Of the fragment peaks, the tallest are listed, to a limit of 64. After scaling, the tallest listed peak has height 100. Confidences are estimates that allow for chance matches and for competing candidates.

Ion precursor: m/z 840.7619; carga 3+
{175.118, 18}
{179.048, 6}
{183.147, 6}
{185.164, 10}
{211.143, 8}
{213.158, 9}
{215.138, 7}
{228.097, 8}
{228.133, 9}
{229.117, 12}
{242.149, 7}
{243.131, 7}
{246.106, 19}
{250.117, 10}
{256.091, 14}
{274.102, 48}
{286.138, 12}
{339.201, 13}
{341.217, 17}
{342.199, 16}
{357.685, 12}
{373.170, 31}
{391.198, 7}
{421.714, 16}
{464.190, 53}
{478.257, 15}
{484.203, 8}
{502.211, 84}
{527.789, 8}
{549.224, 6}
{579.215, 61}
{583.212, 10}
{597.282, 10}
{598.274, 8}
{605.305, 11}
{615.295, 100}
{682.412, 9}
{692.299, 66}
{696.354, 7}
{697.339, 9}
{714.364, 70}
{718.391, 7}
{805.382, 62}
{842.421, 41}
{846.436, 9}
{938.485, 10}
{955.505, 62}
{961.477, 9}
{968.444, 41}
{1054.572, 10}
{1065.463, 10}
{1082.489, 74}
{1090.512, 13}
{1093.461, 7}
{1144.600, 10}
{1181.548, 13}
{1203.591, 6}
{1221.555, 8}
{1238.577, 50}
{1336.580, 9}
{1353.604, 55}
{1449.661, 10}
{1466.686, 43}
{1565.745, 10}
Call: SE(cam)VELVQLVIDGVNYLIDC(cam)ER
Estimated confidence: weak, 40%
Close rivals: (cam)-SEVELVQLVIDGVNYLIDC(cam)ER [very weak, 20%]
Positional isomers that this scan does not fully resolve.
Observed mass: 2519.264 Da
Peak assignments (first sequence):
{175.118, 18} y1
{179.048, 6} unassigned
{183.147, 6} unassigned
{185.164, 10} internal-LV-CO
{211.143, 8} unassigned
{213.158, 9} internal-LV
{215.138, 7} internal-EL-CO
{228.097, 8} unassigned
{228.133, 9} internal-VQ
{229.117, 12} internal-VE
{242.149, 7} internal-QL
{243.131, 7} internal-EL
{246.106, 19} a2
{250.117, 10} unassigned
{256.091, 14} b2-H2O
{274.102, 48} b2
{286.138, 12} internal-E(cam)V
{339.201, 13} unassigned
{341.217, 17} internal-LVQ
{342.199, 16} internal-VEL
{357.685, 12} unassigned
{373.170, 31} b3
{391.198, 7} internal-NYL
{421.714, 16} unassigned
{464.190, 53} y3
{478.257, 15} unassigned
{484.203, 8} b4-H2O
{502.211, 84} b4
{527.789, 8} unassigned
{549.224, 6} unassigned
{579.215, 61} y4
{583.212, 10} unassigned
{597.282, 10} b5-H2O
{598.274, 8} unassigned
{605.305, 11} unassigned
{615.295, 100} b5
{682.412, 9} unassigned
{692.299, 66} y5
{696.354, 7} b6-H2O
{697.339, 9} unassigned
{714.364, 70} b6
{718.391, 7} unassigned
{805.382, 62} y6
{842.421, 41} b7
{846.436, 9} unassigned
{938.485, 10} b8-NH3
{955.505, 62} b8
{961.477, 9} unassigned
{968.444, 41} y7
{1054.572, 10} b9
{1065.463, 10} y8-NH3
{1082.489, 74} y8
{1090.512, 13} unassigned
{1093.461, 7} unassigned
{1144.600, 10} unassigned
{1181.548, 13} y9
{1203.591, 6} unassigned
{1221.555, 8} y10-NH3
{1238.577, 50} y10
{1336.580, 9} y11-NH3
{1353.604, 55} y11
{1449.661, 10} y12-NH3
{1466.686, 43} y12
{1565.745, 10} y13

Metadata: In terms of species, the sample is from Mus musculus. Sample conditions: genotype: wild type. Digestion was done with trypsin. Recorded with HCD fragmentation (instrument: Q Exactive Plus).